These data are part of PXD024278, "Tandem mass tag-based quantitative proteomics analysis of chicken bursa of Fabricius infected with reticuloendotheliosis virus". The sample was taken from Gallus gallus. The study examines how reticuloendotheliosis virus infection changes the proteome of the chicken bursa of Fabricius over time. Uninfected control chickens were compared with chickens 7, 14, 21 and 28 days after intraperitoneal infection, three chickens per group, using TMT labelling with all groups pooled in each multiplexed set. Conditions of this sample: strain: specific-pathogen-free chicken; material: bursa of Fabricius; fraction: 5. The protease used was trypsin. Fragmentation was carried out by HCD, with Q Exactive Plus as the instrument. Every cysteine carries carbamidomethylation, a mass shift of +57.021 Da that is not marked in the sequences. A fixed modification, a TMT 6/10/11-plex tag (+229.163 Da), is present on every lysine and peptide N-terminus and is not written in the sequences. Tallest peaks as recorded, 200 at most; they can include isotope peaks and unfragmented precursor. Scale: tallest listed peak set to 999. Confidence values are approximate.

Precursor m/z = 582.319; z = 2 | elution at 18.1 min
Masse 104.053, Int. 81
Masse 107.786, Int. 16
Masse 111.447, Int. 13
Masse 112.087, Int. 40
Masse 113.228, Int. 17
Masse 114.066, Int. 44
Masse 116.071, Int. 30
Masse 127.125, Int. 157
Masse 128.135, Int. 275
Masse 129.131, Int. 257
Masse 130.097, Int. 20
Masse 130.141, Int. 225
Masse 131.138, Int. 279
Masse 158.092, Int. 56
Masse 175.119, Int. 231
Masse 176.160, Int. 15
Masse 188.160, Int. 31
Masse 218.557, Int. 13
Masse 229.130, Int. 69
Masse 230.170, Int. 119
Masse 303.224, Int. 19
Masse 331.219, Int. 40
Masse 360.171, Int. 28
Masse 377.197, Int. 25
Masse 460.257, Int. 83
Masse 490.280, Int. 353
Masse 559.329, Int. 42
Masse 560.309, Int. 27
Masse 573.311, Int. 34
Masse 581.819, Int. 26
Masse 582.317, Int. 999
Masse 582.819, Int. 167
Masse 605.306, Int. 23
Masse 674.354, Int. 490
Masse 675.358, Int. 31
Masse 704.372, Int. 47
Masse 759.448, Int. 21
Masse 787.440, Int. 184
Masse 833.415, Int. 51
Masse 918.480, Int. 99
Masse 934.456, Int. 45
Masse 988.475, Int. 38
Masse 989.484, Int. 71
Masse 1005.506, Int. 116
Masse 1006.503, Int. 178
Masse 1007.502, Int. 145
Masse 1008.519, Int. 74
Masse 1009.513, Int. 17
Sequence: TEVDIMAR (confident)
Formula: C46[13C]4H87N12[15N]O16S; Calculated mass: 1162.6219 Da; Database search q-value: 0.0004; Observed mass: 1162.623 Da
Labelled peaks:
- prec²⁺, 582.32
- b(4), 674.35
- y(4), 490.28
- reporter, 131.14
- reporter, 128.14
- reporter, 129.13
- y(1), 175.12
- reporter, 130.14
- b(5), 787.44
- prec²⁺ M+1, 582.82
- reporter, 127.13
- whole tag, 230.17
- b(6), 918.48
- b(2), 460.26
- imm(M), 104.05
- y(2)-NH3, 229.13
- y(1)-NH3, 158.09
- y(7), 833.42
- y(6), 704.37
- b(3), 559.33
- imm(R-NH3), 112.09
- b(1), 331.22
- prec-H2O²⁺, 573.31
- b(4) M+1, 675.36
- y(3)-NH3, 360.17
- y(3), 377.20
- y(5), 605.31
- a(5), 759.45
- a(1), 303.22